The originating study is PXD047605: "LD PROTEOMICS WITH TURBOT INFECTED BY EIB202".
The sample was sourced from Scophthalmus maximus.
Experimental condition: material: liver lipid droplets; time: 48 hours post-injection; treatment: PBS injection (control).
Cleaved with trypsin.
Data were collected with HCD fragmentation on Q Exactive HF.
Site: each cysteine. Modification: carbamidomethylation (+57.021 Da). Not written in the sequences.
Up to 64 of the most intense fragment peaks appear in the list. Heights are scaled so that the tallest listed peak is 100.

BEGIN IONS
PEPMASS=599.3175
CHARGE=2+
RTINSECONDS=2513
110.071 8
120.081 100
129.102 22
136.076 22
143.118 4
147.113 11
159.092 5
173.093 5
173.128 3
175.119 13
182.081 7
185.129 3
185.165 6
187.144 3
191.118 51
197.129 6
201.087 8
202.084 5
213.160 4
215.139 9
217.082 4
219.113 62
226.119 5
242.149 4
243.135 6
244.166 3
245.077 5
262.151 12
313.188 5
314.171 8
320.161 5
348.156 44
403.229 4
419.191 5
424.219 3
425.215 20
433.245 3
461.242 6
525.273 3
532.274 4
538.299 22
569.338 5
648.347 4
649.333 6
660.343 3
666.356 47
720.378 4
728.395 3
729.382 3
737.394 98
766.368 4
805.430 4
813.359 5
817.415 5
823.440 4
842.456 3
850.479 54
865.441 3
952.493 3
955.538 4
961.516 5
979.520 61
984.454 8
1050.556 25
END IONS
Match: FAELAQLYSR, almost certain, 99%
Mods: none; Theoretical neutral mass: 1196.6190 Da; Matched intensity: 80%; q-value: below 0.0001; Measured neutral mass: 1196.620 Da; Residues whose order the peaks leave open: none
Annotated peaks: y1 175.119, y2 262.151, y3 425.215, y4 538.299, y5 666.356, y6 737.394, y7 850.479, y8 979.520, y9 1050.556, b2 219.113, b3 348.156, b4 461.242, b5 532.274, y5-H2O 648.347, y5-NH3 649.333, y8-H2O 961.516, a2 191.118, a3 320.161, a4 433.245, int. AE-CO 173.093, int. LA 185.129, int. AE 201.087, int. EL-CO 215.139, int. QL 242.149, int. EL 243.135, int. LAQ 313.188, int. AEL 314.171, immonium F 120.081, immonium Y 136.076